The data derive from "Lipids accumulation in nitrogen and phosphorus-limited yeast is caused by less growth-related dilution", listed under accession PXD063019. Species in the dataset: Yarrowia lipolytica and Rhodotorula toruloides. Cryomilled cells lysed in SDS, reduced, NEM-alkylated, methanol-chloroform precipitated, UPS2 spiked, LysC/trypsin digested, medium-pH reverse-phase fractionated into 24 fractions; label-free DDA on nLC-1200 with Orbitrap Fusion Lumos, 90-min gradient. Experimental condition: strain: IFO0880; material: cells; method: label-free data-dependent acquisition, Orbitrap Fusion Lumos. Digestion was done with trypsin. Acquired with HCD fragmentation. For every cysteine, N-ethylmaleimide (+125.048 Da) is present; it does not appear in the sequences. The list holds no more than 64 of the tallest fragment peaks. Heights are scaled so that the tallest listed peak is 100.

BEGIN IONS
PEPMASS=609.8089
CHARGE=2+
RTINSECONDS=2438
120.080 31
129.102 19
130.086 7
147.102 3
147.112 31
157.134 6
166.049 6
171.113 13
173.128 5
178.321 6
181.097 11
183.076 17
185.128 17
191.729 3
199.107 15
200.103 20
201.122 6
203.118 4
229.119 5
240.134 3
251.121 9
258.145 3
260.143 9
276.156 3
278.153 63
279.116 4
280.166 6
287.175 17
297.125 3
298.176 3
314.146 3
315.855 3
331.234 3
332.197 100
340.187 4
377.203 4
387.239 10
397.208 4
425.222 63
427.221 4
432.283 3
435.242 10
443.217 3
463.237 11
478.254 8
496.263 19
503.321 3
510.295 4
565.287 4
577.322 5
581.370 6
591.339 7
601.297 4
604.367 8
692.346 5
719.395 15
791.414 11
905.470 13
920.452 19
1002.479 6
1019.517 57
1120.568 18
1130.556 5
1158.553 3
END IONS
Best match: AQNWDTATLAK
Chance of being right: 0.99
Elemental formula: C53H83N15O18
Theoretical neutral mass: 1217.6041 Da
Precursor error: -0.7 ppm
Share of listed intensity explained: 28%
Observed mass: 1217.603 Da
Residues the ladder does not order: A1-Q2, L9-A10
Annotated peaks:
y1-H2O: 129.102
y1-NH3: 130.086
y1: 147.112
b2-NH3: 183.076
b2: 200.103
y2-NH3: 201.122
b3: 314.146
y3: 331.234
y4: 432.283
y5: 503.321
y10-H2O 2+: 565.287
p-NH3 2+: 601.297
y6: 604.367
y7: 719.395
y8: 905.470
y9: 1019.517
y10-NH3: 1130.556